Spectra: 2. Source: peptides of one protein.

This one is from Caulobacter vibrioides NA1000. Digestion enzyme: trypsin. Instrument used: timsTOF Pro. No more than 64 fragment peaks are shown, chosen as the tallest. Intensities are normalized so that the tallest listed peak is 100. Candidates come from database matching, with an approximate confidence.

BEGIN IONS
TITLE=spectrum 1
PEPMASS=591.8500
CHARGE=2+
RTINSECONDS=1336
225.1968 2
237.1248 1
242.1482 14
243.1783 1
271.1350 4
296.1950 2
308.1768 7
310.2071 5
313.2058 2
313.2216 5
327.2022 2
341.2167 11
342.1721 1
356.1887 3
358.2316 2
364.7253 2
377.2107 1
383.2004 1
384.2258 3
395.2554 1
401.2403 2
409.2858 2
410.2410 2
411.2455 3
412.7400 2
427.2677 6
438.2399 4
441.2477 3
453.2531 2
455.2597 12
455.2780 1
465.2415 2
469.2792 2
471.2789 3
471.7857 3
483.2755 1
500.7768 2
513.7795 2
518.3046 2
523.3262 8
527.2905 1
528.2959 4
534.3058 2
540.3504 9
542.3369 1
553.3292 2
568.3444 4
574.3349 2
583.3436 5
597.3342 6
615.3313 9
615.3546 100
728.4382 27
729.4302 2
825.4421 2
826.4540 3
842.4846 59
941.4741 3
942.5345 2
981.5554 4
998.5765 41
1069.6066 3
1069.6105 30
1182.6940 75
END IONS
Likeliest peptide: IAGVNIPTNKR, probability 99%
What each peak is: b3 = 242.1482; y5^2 = 308.1768; a4 = 313.2216; int. VNI = 327.2022; b4 = 341.2167; y6^2 = 364.7253; int. GVNI = 384.2258; y7-18^2 = 412.7400; a5 = 427.2677; b5-17 = 438.2399; int. PTNK = 441.2477; b5 = 455.2597; y8^2 = 471.2789; y4 = 518.3046; a6 = 540.3504; b6 = 568.3444; precursor-17^2 = 583.3436; y5 = 615.3546; y6 = 728.4382; y7 = 842.4846; y9-17 = 981.5554; y9 = 998.5765; y10 = 1069.6105; precursor = 1182.6940

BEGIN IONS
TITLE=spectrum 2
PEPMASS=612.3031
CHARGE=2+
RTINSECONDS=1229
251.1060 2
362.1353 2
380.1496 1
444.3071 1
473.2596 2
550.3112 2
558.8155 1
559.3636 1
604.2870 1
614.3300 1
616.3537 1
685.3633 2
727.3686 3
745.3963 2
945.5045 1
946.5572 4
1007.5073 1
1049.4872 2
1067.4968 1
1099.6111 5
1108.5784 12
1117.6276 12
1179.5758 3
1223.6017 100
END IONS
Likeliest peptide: DYTVEGDLRR, probability 99%
What each peak is: a2 = 251.1060; b3-18 = 362.1353; b3 = 380.1496; y3 = 444.3071; y8^2 = 473.2596; y5 = 616.3537; y6 = 745.3963; y8 = 945.5045; b9 = 1049.4872; y9 = 1108.5784; precursor = 1223.6017

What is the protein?
Small ribosomal subunit protein uS13 (rpsM, B8H4F6).

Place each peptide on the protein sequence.
IAGVNIPTNKR (4-14), DYTVEGDLRR (63-72).

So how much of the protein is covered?
17% of the sequence (21 out of 122 residues).